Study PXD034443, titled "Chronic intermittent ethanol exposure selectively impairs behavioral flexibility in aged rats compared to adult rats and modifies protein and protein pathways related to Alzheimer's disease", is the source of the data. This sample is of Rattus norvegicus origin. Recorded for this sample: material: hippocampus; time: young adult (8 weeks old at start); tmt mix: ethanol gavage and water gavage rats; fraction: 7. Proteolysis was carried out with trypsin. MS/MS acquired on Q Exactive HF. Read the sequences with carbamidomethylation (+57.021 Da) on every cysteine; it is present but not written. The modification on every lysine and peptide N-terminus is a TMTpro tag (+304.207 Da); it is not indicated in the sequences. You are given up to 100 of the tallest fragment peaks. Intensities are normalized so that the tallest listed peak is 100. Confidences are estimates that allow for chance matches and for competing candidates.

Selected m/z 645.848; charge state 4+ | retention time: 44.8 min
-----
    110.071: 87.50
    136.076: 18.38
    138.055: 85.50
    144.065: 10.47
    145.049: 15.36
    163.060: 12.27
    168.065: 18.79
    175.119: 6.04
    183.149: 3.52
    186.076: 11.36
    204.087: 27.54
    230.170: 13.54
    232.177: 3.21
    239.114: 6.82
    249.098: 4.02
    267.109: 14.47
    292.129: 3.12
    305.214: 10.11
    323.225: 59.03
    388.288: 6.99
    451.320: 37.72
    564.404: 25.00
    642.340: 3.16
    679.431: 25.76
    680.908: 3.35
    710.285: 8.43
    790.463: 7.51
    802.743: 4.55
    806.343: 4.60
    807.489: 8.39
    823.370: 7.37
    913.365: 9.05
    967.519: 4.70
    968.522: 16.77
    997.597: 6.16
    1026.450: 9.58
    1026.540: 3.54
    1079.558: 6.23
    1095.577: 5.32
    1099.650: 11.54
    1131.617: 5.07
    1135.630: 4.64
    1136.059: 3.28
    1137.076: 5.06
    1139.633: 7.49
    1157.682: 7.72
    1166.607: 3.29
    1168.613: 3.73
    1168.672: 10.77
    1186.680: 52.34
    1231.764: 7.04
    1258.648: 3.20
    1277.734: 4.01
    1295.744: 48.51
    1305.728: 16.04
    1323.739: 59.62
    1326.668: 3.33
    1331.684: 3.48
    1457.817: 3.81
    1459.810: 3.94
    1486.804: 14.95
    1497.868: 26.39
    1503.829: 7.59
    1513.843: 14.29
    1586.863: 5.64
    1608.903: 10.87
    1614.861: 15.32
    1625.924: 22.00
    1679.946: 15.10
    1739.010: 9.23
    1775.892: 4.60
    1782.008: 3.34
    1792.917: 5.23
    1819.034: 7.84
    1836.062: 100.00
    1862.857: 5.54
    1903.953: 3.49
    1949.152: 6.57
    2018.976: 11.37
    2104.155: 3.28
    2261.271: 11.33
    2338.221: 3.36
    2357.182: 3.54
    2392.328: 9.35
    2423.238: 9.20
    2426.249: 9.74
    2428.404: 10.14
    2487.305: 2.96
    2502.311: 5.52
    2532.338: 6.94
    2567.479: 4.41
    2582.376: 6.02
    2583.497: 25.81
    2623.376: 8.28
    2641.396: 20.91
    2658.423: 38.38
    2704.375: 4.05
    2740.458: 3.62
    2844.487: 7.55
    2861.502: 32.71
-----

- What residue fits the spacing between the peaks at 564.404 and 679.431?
  Observed difference: 115.027. Matching residue: aspartate (D). Residue mass: 115.027.

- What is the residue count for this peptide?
  It has 13 residues.

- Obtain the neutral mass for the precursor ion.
  Evaluating 4 × (m/z − 1.00728) gives 2579.363 Da.

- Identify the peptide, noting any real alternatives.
  KMETSHYQCQDLK
Probability: 0.99

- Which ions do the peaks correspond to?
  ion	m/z
y_1	451.320
y_2	564.404
y_3	679.431
y_4	807.489
y_5	967.519
y_6	1095.577
y_7	1258.648
b_3	997.597
y_4-NH3	790.463
imm(H)	110.071
imm(Y)	136.076
cleaved tag	305.214

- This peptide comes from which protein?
  CAP-Gly domain-containing linker protein 1 (Clip1, Q9JK25), residues 887 to 899 (other genes whose proteins hold it: 1).

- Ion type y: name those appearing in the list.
  y1, y2, y3, y4, y5, y6 and y7.

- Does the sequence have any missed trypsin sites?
  Yes, 1; the enzyme did not cut after K1.